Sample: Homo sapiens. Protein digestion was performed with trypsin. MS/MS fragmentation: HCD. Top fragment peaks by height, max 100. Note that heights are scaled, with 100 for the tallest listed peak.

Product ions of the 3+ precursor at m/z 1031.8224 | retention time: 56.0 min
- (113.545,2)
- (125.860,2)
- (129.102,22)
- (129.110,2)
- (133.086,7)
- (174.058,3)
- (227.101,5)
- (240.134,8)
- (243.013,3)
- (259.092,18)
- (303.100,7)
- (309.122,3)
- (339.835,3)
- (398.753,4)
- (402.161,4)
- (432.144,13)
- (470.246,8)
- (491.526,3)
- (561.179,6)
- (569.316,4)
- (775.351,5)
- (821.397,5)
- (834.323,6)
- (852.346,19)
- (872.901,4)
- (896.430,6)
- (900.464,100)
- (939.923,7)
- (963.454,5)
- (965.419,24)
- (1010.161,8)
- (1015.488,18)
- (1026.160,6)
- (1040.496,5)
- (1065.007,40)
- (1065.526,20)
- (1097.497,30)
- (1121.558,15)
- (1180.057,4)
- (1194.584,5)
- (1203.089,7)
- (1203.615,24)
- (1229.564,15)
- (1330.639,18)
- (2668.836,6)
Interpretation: (+42.01)-MEEEKYLPELMAEKDSLDPSFVHASR
Conf.: 0.99
Mods: acetylation on the N-terminus; Error: -0.6 ppm; Share of listed intensity explained: 69%; Bond coverage: 13 of 25; Protein's organism: Homo sapiens; Residues the ladder does not order: P8-K14, S16-L17, P19-F21, H23-R26
Peak identities:
| m/z | ion |
|---|---|
| 470.246 | y4 |
| 569.316 | y5 |
| 900.464 | y8 |
| 1015.488 | y9 |
| 1330.639 | y12 |
| 1065.007 | y19++ |
| 1121.558 | y20++ |
| 1203.089 | y21++ |
| 174.058 | b1 |
| 303.100 | b2 |
| 432.144 | b3 |
| 561.179 | b4 |
| 852.346 | b6 |
| 965.419 | b7 |
| 939.923 | b15++ |
| 1097.497 | b18++ |
| 821.397 | y15-NH3++ |
| 1194.584 | y21-NH3++ |
| 834.323 | b6-H2O |
| 1026.160 | prec-NH3+++ |
| 227.101 | int PE |
| 259.092 | int EE |